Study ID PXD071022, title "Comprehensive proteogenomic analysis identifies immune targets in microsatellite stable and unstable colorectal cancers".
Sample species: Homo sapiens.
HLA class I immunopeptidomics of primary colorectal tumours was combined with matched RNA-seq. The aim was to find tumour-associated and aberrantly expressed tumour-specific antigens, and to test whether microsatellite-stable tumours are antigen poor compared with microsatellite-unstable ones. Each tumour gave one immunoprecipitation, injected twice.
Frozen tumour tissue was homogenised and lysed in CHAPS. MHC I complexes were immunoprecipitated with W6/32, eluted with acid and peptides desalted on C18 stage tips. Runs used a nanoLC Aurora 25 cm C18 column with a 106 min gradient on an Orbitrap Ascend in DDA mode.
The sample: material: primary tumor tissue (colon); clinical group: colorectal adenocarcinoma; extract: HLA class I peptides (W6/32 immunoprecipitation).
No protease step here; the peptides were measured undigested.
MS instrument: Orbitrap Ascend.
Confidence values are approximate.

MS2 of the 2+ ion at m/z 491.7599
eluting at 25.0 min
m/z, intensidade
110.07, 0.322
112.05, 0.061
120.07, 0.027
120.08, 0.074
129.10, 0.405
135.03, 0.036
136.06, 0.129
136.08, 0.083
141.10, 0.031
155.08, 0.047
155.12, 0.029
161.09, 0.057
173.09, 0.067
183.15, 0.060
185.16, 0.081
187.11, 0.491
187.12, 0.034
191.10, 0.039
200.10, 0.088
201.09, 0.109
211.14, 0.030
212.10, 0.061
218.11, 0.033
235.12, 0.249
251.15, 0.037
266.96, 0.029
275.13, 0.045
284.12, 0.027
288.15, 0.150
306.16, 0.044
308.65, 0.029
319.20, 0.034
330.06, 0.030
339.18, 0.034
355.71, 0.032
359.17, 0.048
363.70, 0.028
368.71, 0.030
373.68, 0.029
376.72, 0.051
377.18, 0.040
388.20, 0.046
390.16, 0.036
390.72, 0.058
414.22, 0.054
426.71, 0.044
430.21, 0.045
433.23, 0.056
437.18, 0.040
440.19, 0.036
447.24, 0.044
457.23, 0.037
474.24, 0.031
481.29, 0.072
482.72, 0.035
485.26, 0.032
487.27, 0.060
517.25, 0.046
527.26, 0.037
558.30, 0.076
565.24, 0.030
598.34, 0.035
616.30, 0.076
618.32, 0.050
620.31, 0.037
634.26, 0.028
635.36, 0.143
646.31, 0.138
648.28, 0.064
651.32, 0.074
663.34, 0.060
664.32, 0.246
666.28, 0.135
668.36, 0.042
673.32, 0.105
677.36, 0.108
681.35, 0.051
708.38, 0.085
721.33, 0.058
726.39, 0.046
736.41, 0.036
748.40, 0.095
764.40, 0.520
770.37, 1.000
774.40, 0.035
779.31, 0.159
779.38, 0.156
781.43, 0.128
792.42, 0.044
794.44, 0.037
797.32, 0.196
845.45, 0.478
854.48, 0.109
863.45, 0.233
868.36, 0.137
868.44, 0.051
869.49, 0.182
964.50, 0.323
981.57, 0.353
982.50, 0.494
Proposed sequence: HPAPNFKAT, confident
PTMs: none
Theoretical neutral mass: 981.5032 Da
Precursor mass error: +2.1 ppm
Matched intensity: 26%
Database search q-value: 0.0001
Observed mass: 981.505 Da
Matched peaks:
imm H 110.07
y1 120.07
imm F 120.08
y2-H2O 173.09
y2 191.10
b2 235.12
b3-H2O 288.15
b3 306.16
y3 319.20
y6++ 339.18
internal PNF 359.17
b7-NH3++ 388.20
internal APNF 430.21
internal PNFK 487.27
b5 517.25
internal PAPNF 527.26
internal PNFKA 558.30
b6-H2O 646.31
b6 664.32
y6 677.36
y7 748.40
b7-H2O 774.40
b7 792.42
y8 845.45
b8 863.45